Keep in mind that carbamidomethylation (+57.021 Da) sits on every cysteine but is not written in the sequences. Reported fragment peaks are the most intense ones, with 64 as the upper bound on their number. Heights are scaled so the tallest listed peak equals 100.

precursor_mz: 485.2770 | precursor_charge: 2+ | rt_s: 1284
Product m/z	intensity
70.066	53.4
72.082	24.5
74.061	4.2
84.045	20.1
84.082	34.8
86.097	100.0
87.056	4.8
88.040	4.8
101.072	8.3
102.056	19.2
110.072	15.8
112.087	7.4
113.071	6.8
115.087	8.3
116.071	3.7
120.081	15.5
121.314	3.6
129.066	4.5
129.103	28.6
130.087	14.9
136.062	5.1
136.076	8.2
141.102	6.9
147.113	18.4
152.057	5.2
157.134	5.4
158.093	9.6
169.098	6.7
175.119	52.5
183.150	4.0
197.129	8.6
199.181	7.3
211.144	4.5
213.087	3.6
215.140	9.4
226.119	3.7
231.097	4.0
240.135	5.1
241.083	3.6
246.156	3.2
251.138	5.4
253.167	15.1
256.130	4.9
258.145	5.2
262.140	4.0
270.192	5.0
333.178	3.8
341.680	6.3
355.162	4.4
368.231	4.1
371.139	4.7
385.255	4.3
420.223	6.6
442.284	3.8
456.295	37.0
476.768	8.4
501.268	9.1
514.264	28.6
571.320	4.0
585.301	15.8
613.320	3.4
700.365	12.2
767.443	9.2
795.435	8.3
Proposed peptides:
1) LREDAPLR (99%)
PTMs: none
Formula: C41H72N14O13
Monoisotopic mass: 968.5403 Da
Precursor mass error: -0.9 ppm
Explained intensity: 59%
Backbone bonds with an ion: 6 of 7
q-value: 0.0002
Peak identities:
immonium L/I	86.097
immonium P	70.066
y1	175.119
y4	456.295
b4	514.264
immonium E-H2O	84.045
immonium E	102.056
b5	585.301
b2-NH3	253.167
y6	700.365
y1-NH3	158.093
a7	767.443
precursor-NH3 2+	476.768
b7	795.435
immonium R-NH3	112.087
AP-CO internal	141.102
AP internal	169.098
y7-NH3 2+	420.223
b6 2+	341.680
b2	270.192
immonium D	88.040
PL internal	211.144
y3	385.255
y3-NH3	368.231
PL-CO internal	183.150
y5	571.320

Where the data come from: Organism of origin: Homo sapiens. Sample details: time: 1 h; method: label-free. Protease for the digest: trypsin. Spectra were acquired by HCD fragmentation.